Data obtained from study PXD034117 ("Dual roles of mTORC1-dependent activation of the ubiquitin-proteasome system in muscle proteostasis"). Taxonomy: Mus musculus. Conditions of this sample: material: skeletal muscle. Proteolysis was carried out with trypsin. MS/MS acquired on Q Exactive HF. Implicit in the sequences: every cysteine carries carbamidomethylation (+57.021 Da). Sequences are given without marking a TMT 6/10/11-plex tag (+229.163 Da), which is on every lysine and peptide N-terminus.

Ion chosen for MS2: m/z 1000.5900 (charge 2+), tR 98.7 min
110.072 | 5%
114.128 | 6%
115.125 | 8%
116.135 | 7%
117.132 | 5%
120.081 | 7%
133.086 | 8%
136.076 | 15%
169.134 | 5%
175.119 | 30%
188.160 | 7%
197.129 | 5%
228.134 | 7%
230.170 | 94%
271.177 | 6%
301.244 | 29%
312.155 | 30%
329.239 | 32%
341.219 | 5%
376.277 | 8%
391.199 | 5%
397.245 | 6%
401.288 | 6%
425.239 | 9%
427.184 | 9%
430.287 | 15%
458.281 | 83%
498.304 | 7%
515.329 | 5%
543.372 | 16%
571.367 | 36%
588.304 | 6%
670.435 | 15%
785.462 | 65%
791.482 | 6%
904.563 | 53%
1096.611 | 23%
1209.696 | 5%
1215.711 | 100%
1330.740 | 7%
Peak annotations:
175.119 → y1 +R
401.288 → y3 +LL
515.329 → y4 +N
791.482 → y6 +YL
904.563 → y7 +I
1215.711 → y10 +PVD
1330.740 → y11 +D
329.239 → b1 +V
458.281 → b2 +E
571.367 → b3 +I
670.435 → b4 +V
785.462 → b5 +D
1096.611 → b8 +PVD
1209.696 → b9 +I
271.177 → y2-NH3
498.304 → y4-NH3
301.244 → a1
430.287 → a2
543.372 → a3
169.134 → int. PV-CO
197.129 → int. PV
228.134 → int. LN
312.155 → int. VDP
341.219 → int. LNL
391.199 → int. YLN
425.239 → int. IVDP
427.184 → int. DPVD
588.304 → int. PVDIY
136.076 → Y immonium
230.170 → intact tag
Peptide matches:
#1 VEIVDPVDIYLNLLR 0.99
Modified residues: only the fixed ones; Elemental formula: C90[13C]4H155N20[15N]O26; Theoretical neutral mass: 1999.1557 Da; Error: +4.9 ppm; Share of listed intensity explained: 92%; Protein: Phosphoglucomutase-like protein 5 (Pgm5, Q8BZF8); Position in protein: 191-205; Observed mass: 1999.165 Da; Order taken from the database: P6-D8, Y10-L11